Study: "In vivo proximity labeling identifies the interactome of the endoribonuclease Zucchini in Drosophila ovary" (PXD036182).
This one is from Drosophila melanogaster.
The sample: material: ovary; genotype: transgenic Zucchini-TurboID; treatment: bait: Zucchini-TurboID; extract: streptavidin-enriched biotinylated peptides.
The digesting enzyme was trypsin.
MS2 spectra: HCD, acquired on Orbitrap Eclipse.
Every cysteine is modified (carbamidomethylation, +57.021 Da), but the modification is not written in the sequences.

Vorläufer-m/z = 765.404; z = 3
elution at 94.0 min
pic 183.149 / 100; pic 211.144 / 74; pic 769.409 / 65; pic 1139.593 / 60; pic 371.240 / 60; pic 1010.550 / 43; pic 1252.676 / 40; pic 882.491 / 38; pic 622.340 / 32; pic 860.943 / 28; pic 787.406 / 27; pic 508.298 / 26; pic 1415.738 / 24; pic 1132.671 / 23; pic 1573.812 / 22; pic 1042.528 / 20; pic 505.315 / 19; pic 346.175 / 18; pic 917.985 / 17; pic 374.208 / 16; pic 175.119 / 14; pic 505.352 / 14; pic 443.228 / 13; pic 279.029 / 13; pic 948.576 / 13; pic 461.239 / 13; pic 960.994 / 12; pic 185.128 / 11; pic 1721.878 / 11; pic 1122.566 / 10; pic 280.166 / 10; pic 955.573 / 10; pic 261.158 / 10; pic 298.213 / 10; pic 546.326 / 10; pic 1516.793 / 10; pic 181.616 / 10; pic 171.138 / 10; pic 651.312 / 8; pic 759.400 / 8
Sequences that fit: {"PLYSLFGTYLEQLFNHPVR": 0.99}
Chemical formula: C110H160N26O28; Share of listed intensity explained: 79%; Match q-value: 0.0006; Source protein: Uncharacterized protein, isoform C (anon-WO0118547.268, A0A0S0WGR0); Residues: 70-88; Protein's organism: Drosophila melanogaster; Precursor neutral mass: 2293.190 Da; Stretches of unproven order: P1-L2, P17-V18
Annotation: 175.119: y1, 183.149: a2, 211.144: b2, 261.158: internal LF, 371.240: y3, 374.208: b3, 443.228: b4-H2O, 461.239: b4, 508.298: y4, 622.340: y5, 759.400: prec-H2O^3, 769.409: y6, 787.406: y13^2, 860.943: y14^2, 882.491: y7, 960.994: y16^2, 1010.550: y8, 1042.528: b9, 1122.566: y9-NH3, 1139.593: y9, 1252.676: y10, 1415.738: y11, 1516.793: y12, 1573.812: y13